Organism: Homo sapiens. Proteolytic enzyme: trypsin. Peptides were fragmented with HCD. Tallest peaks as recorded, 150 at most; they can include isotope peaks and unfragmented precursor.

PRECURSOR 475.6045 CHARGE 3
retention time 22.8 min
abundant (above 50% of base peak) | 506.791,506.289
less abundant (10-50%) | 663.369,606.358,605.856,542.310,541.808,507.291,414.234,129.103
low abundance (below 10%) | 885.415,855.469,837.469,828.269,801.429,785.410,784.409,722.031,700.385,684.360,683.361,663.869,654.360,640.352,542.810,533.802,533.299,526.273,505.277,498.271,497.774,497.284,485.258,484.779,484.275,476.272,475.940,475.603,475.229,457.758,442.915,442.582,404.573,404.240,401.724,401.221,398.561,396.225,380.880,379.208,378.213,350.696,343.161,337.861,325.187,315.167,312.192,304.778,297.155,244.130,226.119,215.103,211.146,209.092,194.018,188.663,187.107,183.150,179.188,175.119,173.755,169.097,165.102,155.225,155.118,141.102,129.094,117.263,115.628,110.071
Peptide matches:
- VDKAPLTPTGNRR: 99%
Modified residues: none
Theoretical neutral mass: 1423.7896 Da
Share of listed intensity explained: 85%
Backbone bonds with an ion: 8 of 12
Protein's organism: Homo sapiens
Measured neutral mass: 1423.792 Da
Order not fixed by the main ion series: P8-R12
Peak assignments: 141.102 int(AP-28), 169.097 int(AP), 175.119 y1, 183.150 int(PL-28), 187.107 a2, 211.146 int(PL), 215.103 b2, 244.130 int(DK), 312.192 int(PLT), 315.167 int(DKA), 325.187 b3-18, 350.696 y6(2+), 396.225 b4-18, 401.221 y7(2+), 401.724 y7(2+)+i, 404.240 y11(3+), 414.234 b4, 442.582 y12(3+), 442.915 y12(3+)+i, 457.758 y8(2+), 475.603 precursor(3+), 475.940 precursor(3+)+i, 476.272 precursor(3+)+2i, 484.275 y4-18, 485.258 y4-17, 497.284 y9-18(2+), 497.774 y9-17(2+), 498.271 y9-17(2+)+i, 506.289 y9(2+), 506.791 y9(2+)+i, 507.291 y9(2+)+2i, 526.273 int(PTGNR), 533.299 y10-17(2+), 533.802 y10-17(2+)+i, 541.808 y10(2+), 542.310 y10(2+)+i, 542.810 y10(2+)+2i, 605.856 y11(2+), 606.358 y11(2+)+i, 654.360 y12-18(2+), 663.369 y12(2+), 663.869 y12(2+)+i, 683.361 y6-17, 684.360 y6-17+i, 700.385 y6, 784.409 y7-17, 785.410 y7-17+i, 801.429 y7